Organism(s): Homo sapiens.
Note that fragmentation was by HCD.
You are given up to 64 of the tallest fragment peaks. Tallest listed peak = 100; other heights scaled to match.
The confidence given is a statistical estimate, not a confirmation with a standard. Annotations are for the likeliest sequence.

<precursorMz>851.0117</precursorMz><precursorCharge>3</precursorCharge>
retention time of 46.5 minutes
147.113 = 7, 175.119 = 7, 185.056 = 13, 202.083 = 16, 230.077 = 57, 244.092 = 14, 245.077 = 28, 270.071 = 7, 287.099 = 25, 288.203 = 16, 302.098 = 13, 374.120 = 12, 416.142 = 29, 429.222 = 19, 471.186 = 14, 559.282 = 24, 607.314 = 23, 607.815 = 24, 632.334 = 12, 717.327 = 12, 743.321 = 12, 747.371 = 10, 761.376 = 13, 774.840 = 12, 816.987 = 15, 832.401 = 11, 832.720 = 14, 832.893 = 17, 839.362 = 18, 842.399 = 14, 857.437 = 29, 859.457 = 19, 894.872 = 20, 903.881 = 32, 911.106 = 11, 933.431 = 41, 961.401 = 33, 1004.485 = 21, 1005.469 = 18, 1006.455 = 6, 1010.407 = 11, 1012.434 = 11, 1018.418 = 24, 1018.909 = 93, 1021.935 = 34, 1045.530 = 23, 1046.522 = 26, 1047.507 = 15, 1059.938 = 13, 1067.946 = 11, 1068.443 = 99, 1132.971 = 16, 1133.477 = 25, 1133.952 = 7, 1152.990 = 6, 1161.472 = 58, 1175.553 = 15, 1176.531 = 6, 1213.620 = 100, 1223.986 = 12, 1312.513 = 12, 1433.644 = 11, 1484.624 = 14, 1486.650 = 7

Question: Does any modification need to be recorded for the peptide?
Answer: Yes, it bears deamidation on Q21.

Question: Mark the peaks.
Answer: 147.113 y1 | 747.371 y6 | 933.431 y8 | 1046.522 y9 | 1175.553 y10 | 1433.644 y12 | 717.327 y12++ | 774.840 y13++ | 839.362 y14++ | 903.881 y15++ | 961.401 y16++ | 1018.909 y17++ | 1068.443 y18++ | 1132.971 y19++ | 1161.472 y20++ | 230.077 b2 | 287.099 b3 | 416.142 b4 | 894.872 y15-H2O++ | 1010.407 y17-NH3++ | 1059.938 y18-NH3++ | 270.071 b3-NH3 | 202.083 a2 | 245.077 DE internal | 302.098 DGE internal | 374.120 DEE internal | 1133.477 y19++ M+1

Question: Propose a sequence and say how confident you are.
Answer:
1. NDGEVDDEEDEEELGEEERGQ(deam)K (prob. 90%)

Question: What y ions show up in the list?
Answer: y1, y6, y8, y9, y10, y12, y13, y14, y15, y16, y17, y18, y19 and y20.

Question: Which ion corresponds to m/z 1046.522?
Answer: mz=1046.522; ion=y9; description=the last 9 residues (LGEEERGQK), charge 1+

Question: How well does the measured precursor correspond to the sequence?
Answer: The calculated m/z is 851.0073, so the error is +5.1 ppm.